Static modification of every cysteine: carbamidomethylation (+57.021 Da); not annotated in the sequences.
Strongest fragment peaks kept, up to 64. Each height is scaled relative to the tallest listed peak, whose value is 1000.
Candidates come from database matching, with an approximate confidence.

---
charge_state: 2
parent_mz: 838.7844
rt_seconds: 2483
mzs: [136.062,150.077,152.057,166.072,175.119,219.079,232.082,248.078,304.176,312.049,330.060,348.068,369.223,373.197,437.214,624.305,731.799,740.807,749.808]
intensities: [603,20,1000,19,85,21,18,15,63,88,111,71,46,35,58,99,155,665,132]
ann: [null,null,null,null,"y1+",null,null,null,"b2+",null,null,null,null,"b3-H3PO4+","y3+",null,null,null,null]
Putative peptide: RFS(+79.97)S(+79.97)GGEEDDFDR (confidence 0.90)
Mods: phosphorylation on S3 and phosphorylation on S4 | Calculated monoisotopic mass: 1675.5553 Da | Precursor mass error: -0.6 ppm | Share of listed intensity explained: 7% | Bond coverage: 3 of 12 | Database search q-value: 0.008 | From protein: Actin-binding LIM protein 3 (ABLIM3, O94929) | Protein positions: 501-513 | Residues whose order the peaks leave open: R1-F2, S3-D10, F11-D12

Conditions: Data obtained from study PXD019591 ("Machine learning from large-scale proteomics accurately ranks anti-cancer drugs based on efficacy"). The sample under study is from Homo sapiens. Conditions of this sample: material: cancer cell line. The peptides result from digestion with trypsin. MS/MS acquired on Q Exactive Plus.